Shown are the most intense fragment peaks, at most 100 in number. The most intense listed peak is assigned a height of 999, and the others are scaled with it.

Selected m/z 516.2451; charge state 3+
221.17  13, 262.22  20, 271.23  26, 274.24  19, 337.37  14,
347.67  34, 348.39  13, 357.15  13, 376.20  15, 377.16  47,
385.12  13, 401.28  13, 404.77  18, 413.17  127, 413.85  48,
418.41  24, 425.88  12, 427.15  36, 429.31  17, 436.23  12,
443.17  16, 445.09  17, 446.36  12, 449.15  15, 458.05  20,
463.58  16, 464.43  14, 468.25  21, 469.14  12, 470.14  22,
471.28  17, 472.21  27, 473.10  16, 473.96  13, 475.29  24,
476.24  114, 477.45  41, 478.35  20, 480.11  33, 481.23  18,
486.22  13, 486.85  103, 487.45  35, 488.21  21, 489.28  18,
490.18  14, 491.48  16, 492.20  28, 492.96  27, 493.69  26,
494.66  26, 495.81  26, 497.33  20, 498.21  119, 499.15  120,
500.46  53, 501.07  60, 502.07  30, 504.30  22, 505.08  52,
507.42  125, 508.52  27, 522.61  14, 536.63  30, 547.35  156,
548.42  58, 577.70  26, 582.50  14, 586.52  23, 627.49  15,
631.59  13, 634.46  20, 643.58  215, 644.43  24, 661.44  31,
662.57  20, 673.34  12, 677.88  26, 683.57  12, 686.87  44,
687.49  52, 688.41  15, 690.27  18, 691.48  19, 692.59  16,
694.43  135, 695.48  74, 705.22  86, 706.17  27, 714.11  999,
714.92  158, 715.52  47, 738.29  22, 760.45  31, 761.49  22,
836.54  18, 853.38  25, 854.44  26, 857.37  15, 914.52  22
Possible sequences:
1. C(+71.04)SNEKGYFAVTEK, probability 90%
Bonds covered: 8 of 12 | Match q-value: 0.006 | Taxon: Mus musculus | Precursor neutral mass: 1545.713 Da | Order not shown by the fragments: N3-E4, G6-Y7, T11-K13
Fragment matches: 643.58 is y11++, 547.35 is y5, 694.43 is y6, 476.24 is y4, 695.48 is y6 M+1, 548.42 is y5 M+1, 505.08 is b4, 377.16 is y3, 686.87 is y12++, 347.67 is y6++, 853.38 is b7, 914.52 is y8

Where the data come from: The sample is from Mus musculus. Recorded for this sample: strain: Neuro2A; material: cells; extract: anti-FLAG immunoprecipitate, SDS-PAGE separated. Peptides were produced with trypsin as the protease. Spectra from LTQ Orbitrap. Expect fragment mass errors of up to 0.5 m/z.